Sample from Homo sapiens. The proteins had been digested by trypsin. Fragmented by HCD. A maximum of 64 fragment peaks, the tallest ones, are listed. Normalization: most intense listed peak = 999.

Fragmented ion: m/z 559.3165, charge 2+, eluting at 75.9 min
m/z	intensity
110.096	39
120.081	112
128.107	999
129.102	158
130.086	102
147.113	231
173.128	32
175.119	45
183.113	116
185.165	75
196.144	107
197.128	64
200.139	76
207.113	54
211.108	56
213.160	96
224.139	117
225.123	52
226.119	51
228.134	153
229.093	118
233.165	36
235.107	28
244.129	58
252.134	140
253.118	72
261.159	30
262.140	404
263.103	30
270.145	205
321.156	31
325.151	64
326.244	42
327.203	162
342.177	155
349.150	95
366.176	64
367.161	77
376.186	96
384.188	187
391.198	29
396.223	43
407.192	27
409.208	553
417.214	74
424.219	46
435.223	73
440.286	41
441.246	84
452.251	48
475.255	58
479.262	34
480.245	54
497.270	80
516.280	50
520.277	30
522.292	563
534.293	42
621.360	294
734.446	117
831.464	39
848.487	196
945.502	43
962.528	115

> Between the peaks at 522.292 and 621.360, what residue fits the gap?
The gap comes to 99.068. The residue that fits is valine (V), residue mass 99.068.

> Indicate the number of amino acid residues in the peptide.
It contains 9 residues.

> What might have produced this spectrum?
- [+42.0106]-LNNLVLFDK | confident

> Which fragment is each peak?
y1+ +K = 147.113, y2+ +D = 262.140, y3+ +F = 409.208, y4+ +L = 522.292, y5+ +V = 621.360, y6+ +L = 734.446, y7+ +N = 848.487, y8+ +N = 962.528, b2+ +[+42.0106]-LN = 270.145, b3+ +N = 384.188, b4+ +L = 497.270, y1-H2O+ = 129.102, y1-NH3+ = 130.086, y2-H2O+ = 244.129, y3-H2O+ = 391.198, y7-NH3+ = 831.464, y8-NH3+ = 945.502, b2-H2O+ = 252.134, b2-NH3+ = 253.118, b3-H2O+ = 366.176, b3-NH3+ = 367.161, b4-H2O+ = 479.262, b4-NH3+ = 480.245, a1+ = 128.107, int LV-CO = 185.165, int NL-CO = 200.139, int LV = 213.160, int NL = 228.134, int NN = 229.093, int LF-CO = 233.165, int FD-CO = 235.107, int LF = 261.159, int FD = 263.103, int LVL = 326.244, int NLV = 327.203, int NNL = 342.177, int LFD = 376.186, int NLVL = 440.286, int NNLV = 441.246, int VLFD = 475.255, imm(F) = 120.081

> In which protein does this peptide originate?
Small ribosomal subunit protein eS25 (RPS25, P62851), residues 44 to 52.

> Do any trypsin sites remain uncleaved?
No.

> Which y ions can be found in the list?
y1, y2, y3, y4, y5, y6, y7 and y8.